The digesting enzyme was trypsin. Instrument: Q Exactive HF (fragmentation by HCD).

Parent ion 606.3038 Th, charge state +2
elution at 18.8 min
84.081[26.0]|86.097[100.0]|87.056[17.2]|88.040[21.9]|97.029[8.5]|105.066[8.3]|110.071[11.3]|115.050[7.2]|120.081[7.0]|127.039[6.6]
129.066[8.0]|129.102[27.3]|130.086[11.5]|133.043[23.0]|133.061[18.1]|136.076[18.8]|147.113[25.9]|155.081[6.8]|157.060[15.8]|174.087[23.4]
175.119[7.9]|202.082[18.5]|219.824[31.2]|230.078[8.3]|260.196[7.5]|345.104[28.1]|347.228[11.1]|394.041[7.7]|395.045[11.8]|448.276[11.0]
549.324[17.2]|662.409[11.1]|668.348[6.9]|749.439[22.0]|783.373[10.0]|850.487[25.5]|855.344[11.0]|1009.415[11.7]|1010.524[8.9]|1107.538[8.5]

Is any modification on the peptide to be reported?
Yes, report carbamidomethylation on C3.

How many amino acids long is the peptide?
Peptide length = 11 residues.

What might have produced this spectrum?
NSC[+57.0215]TSLTTSLK (prob. 0.99)

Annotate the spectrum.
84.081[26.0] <immonium K-NH3>|86.097[100.0] <immonium L/I>|87.056[17.2] <a1>|88.040[21.9] <n/a>|97.029[8.5] <n/a>|105.066[8.3] <n/a>|110.071[11.3] <n/a>|115.050[7.2] <n/a>|120.081[7.0] <n/a>|127.039[6.6] <n/a>
129.066[8.0] <n/a>|129.102[27.3] <y1-H2O>|130.086[11.5] <y1-NH3>|133.043[23.0] <immonium C(cam)>|133.061[18.1] <n/a>|136.076[18.8] <n/a>|147.113[25.9] <y1>|155.081[6.8] <n/a>|157.060[15.8] <n/a>|174.087[23.4] <a2>
175.119[7.9] <n/a>|202.082[18.5] <b2>|219.824[31.2] <n/a>|230.078[8.3] <n/a>|260.196[7.5] <y2>|345.104[28.1] <n/a>|347.228[11.1] <y3>|394.041[7.7] <n/a>|395.045[11.8] <n/a>|448.276[11.0] <y4>
549.324[17.2] <y5>|662.409[11.1] <y6>|668.348[6.9] <n/a>|749.439[22.0] <y7>|783.373[10.0] <n/a>|850.487[25.5] <y8>|855.344[11.0] <n/a>|1009.415[11.7] <n/a>|1010.524[8.9] <y9>|1107.538[8.5] <n/a>

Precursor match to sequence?
The error is +5.5 ppm, given a calculated m/z of 606.3005.